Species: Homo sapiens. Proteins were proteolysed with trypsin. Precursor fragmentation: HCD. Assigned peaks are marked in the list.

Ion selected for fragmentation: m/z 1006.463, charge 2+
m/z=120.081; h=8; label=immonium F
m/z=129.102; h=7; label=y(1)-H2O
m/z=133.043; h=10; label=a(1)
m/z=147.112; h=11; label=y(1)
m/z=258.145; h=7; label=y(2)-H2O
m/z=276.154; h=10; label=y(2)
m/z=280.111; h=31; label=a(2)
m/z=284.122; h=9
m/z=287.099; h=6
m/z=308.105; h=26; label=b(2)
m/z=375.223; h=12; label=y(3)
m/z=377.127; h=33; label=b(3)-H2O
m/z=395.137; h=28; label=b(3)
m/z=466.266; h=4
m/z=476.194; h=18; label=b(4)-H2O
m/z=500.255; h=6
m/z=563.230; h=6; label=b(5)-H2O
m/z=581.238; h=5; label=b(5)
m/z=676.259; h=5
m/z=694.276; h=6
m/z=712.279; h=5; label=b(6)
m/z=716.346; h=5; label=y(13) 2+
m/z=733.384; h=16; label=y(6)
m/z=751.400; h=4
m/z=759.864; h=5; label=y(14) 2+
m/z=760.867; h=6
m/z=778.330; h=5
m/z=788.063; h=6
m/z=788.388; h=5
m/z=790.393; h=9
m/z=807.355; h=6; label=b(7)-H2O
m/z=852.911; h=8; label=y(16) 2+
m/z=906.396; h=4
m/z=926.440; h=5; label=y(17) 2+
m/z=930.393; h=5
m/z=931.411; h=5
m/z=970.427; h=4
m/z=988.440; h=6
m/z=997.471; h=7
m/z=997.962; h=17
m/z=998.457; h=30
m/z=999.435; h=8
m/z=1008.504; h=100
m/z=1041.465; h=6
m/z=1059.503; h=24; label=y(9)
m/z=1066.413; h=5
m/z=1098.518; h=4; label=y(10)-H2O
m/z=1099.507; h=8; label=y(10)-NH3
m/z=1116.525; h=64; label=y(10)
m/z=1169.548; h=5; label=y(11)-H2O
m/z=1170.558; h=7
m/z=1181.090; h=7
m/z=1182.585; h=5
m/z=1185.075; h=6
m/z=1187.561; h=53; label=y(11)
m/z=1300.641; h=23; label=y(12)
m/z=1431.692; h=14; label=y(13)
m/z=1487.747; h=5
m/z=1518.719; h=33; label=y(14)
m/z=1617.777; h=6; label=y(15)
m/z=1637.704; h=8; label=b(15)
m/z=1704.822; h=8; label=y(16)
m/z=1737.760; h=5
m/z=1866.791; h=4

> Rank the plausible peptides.
#1 C[Carbamidomethyl]FSVSMLAGPNDRSDVEK | 0.99

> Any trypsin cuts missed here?
The missed-cleavage count is 1, with no cut after R13.

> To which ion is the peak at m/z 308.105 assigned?
The ion observed at m/z 308.105 is b(2). It represents the first 2 residues (CF), charge 1+.

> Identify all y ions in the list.
y1, y2, y3, y6, y9, y10, y11, y12, y13, y14, y15, y16 and y17.